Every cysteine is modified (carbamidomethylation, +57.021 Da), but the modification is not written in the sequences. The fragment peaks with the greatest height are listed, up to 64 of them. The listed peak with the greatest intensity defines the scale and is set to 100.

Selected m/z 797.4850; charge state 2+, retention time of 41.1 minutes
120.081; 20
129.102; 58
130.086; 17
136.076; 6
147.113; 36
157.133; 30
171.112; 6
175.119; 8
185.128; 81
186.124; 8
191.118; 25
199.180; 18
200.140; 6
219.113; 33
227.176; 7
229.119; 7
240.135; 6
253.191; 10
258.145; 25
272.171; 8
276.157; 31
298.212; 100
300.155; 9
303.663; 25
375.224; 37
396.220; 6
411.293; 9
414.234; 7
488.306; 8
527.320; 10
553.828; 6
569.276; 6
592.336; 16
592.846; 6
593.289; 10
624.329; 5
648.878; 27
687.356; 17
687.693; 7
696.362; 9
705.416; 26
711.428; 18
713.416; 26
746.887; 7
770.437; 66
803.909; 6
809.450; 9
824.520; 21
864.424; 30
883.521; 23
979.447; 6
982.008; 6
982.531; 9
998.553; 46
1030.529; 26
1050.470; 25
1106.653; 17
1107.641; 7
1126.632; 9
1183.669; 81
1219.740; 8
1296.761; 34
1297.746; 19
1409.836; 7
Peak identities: 147.113 y1, 276.157 y2, 375.224 y3, 488.306 y4, 713.416 y6, 770.437 y7, 883.521 y8, 998.553 y9, 1126.632 y10, 1183.669 y11, 592.336 y11(2+), 1296.761 y12, 648.878 y12(2+), 1409.836 y13, 705.416 y13(2+), 185.128 b2, 298.212 b3, 411.293 b4, 711.428 b7, 824.520 b8, 1106.653 b11, 553.828 b11(2+), 1219.740 b12, 129.102 y1-H2O, 130.086 y1-NH3, 258.145 y2-H2O, 157.133 a2, 171.112 int. LG, 186.124 int. GK, 199.180 int. LL-CO, 227.176 int. LL, 229.119 int. DI, 396.220 int. IGPQ, 414.234 int. LGKD
Likeliest peptide: ALLLGKDIGPQIVEK [99%]
Modifications: none; Formula: C73H128N18O21; Theoretical neutral mass: 1592.9501 Da; Precursor mass error: +3.3 ppm; Bond coverage: 12 of 14; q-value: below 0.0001

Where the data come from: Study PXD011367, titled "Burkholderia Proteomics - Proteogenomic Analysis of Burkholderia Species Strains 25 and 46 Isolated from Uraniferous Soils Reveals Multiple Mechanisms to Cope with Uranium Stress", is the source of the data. The sample was prepared from Burkholderia sp. H5.7(2011). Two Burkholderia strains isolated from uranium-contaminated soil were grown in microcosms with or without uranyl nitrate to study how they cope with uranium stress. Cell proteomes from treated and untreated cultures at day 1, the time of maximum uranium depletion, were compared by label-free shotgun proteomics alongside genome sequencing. Sample details: strain: SRS-46; genome: SAMN08567954; material: cells; treatment: uranyl nitrate; dose: 1000 µM uranium; time: 1 day; medium: 4 M medium with 0.04% yeast extract. For digestion, trypsin was used. Recorded on Q Exactive.